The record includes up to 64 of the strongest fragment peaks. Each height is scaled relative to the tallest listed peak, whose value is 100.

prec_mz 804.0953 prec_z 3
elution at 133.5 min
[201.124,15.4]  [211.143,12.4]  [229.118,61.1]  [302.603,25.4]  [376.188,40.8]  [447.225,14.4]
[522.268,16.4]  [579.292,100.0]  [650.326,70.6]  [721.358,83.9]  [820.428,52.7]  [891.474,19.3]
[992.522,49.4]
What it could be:
- VEFAPTLPISSYITAVAAGPYSR - 0.90
PTMs: none | Monoisotopic mass: 2409.2580 Da | Share of listed intensity explained: 95% | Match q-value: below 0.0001 | Neutral mass: 2409.264 Da | Stretches of unproven order: V1-E2, P5-I13, P20-R23
What each peak is: y4 at 522.27, y5 at 579.29, y6 at 650.33, y7 at 721.36, y8 at 820.43, y9 at 891.47, y10 at 992.52, b2 at 229.12, b3 at 376.19, b4 at 447.23, a2 at 201.12, internal LP at 211.14

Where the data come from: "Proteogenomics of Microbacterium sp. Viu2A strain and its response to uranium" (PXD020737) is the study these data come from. Biological source: Microbacterium sp. The sample: strain: Viu2A. The digestion used trypsin. Tandem mass spectra were obtained on Q Exactive HF.